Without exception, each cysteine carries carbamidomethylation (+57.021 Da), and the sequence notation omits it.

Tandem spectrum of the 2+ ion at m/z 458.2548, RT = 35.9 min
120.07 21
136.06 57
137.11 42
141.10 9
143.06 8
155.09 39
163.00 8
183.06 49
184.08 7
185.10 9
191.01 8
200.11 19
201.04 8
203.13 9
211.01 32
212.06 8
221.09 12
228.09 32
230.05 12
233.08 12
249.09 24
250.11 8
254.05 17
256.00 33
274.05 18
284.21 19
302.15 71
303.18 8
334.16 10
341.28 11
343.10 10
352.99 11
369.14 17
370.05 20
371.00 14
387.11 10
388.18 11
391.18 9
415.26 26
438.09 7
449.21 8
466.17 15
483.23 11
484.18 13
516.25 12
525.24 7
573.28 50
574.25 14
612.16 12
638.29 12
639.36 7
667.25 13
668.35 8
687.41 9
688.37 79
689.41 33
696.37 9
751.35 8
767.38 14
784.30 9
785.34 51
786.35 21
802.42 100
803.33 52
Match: LNDGTLFK[Label:13C(6)15N(2)] (confident, 99%)
Modified residues: a heavy SILAC label on K8 | Elemental formula: C35[13C]6H66N8[15N]2O13 | Calculated monoisotopic mass: 914.4953 Da | From protein: Ubiquitin-activating enzyme E1 1 (UBA1, P22515) | Location: 222-229 | Organism: Saccharomyces cerevisiae | Neutral mass: 914.495 Da
Identified fragments: 120.07 (imm. F), 155.09 (y1), 200.11 (a2), 211.01 (b2-NH3), 228.09 (b2), 284.21 (y2-H2O), 302.15 (y2), 343.10 (b3), 415.26 (y3), 449.21 (prec-H2O 2+), 483.23 (b5-H2O), 484.18 (b5-NH3), 516.25 (y4), 573.28 (y5), 574.25 (y5 iso1), 688.37 (y6), 689.41 (y6 iso1), 802.42 (y7), 803.33 (y7 iso1)

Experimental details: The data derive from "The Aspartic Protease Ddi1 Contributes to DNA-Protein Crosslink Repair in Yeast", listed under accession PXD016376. Organism(s): Saccharomyces cerevisiae. Experimental condition: material: chromatin fraction. Proteolysis: trypsin. Instrument = Orbitrap Fusion; fragmentation = HCD. Fragment masses are of low resolution, good to about 0.5 m/z.